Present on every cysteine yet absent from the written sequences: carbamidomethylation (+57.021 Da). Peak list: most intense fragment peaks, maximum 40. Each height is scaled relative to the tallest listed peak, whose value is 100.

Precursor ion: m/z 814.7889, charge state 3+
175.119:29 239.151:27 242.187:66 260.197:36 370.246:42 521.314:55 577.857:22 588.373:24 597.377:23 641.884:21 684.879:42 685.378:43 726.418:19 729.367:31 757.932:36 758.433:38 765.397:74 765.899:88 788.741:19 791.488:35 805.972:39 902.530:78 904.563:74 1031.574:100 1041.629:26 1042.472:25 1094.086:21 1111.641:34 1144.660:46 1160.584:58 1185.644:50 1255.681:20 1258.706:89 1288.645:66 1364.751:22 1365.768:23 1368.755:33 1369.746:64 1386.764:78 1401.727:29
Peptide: VRPVPLELHIQGFNISHTQTR, probability 0.90
Molecular formula: C109H176N34O30; Calculated mass: 2441.3292 Da; Explained intensity: 28%; Backbone bonds with an ion: 8 of 20; Protein match: U5 small nuclear ribonucleoprotein 200 kDa helicase (SNRNP200, O75643); Protein positions: 1518-1538; Organism: Homo sapiens; Precursor neutral mass: 2441.345 Da
What each peak is: 175.119 -> y1, 239.151 -> b2-NH3, 521.314 -> b9 2+, 577.857 -> b10 2+, 641.884 -> b11 2+, 729.367 -> y6, 791.488 -> b7, 904.563 -> b8, 1041.629 -> b9, 1094.086 -> y19 2+, 1160.584 -> y10, 1288.645 -> y11, 1401.727 -> y12

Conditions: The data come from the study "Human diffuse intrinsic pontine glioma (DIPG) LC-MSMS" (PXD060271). Species of origin: Homo sapiens. Experimental condition: material: cells; extract: anti-Flag immunoprecipitation. Protease used: trypsin. Recorded with HCD fragmentation (instrument: Q Exactive HF).